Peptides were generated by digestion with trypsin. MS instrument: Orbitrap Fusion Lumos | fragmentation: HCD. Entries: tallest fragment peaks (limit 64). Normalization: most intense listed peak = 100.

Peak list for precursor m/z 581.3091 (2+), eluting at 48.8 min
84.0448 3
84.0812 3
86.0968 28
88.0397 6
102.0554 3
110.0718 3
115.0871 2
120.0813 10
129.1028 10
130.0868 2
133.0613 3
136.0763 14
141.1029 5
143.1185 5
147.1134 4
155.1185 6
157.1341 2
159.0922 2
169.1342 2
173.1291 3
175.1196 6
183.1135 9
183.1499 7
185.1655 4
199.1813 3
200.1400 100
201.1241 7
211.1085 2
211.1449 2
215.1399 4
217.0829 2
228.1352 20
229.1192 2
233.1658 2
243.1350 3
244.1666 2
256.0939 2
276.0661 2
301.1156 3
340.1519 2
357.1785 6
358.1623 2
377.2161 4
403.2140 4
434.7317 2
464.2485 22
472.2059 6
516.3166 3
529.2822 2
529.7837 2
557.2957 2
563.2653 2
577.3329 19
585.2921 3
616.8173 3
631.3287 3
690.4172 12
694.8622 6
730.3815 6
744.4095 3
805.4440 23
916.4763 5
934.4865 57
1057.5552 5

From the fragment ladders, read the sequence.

Taking the precursor at m/z 581.3091 with its charge of 2+, we get a neutral mass of 1160.604 Da.

y ladder (C-terminus first), start = water + proton (19.018):
y1 175.1196: +156.1018 = R
y3 377.2161: +202.0965 = maybe A + M, or T + T; order not shown
y4 464.2485: +87.0324 = S
y5 577.3329: +113.0844 = L/I
y6 690.4172: +113.0843 = L/I
y7 805.4440: +115.0268 = D
y8 934.4865: +129.0425 = E
From the last y ion up to MH+: 227.12 = maybe A + R, or L/I + N, or Q + V; order not shown

b series | from N-terminus | start H+ (1.007):
b2 228.1352: +227.1279 = maybe A + R, or L/I + N, or Q + V; order not shown
b3 357.1785: +129.0433 = E
b4 472.2059: +115.0274 = D
b5 585.2921: +113.0862 = L/I

Putting the steps together: (227.1279 Da)EDLLS(202.0965 Da)R. This is not a full sequence. L = Leu or Ile.

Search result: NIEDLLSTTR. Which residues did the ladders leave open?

227.1279 = NI (calculated 227.127)
202.0965 = TT (calculated 202.095)
Peptide mass: 1160.604 Da (calculated).

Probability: 99%
Ion assignments:
* 84.0448 = Imm-E-H2O
* 86.0968 = Imm-L/I
* 88.0397 = Imm-D
* 102.0554 = Imm-E
* 173.1291 = int LS-CO
* 175.1196 = y(1)
* 183.1135 = int LS-H2O
* 200.1400 = a(2)
* 201.1241 = int LS
* 211.1085 = b(2)-NH3
* 215.1399 = int IE-CO
* 228.1352 = b(2)
* 229.1192 = int DL
* 243.1350 = int IE
* 340.1519 = b(3)-NH3
* 357.1785 = b(3)
* 358.1623 = int IED
* 377.2161 = y(3)
* 464.2485 = y(4)
* 472.2059 = b(4)
* 557.2957 = a(5)
* 577.3329 = y(5)
* 585.2921 = b(5)
* 690.4172 = y(6)
* 805.4440 = y(7)
* 916.4763 = y(8)-H2O
* 934.4865 = y(8)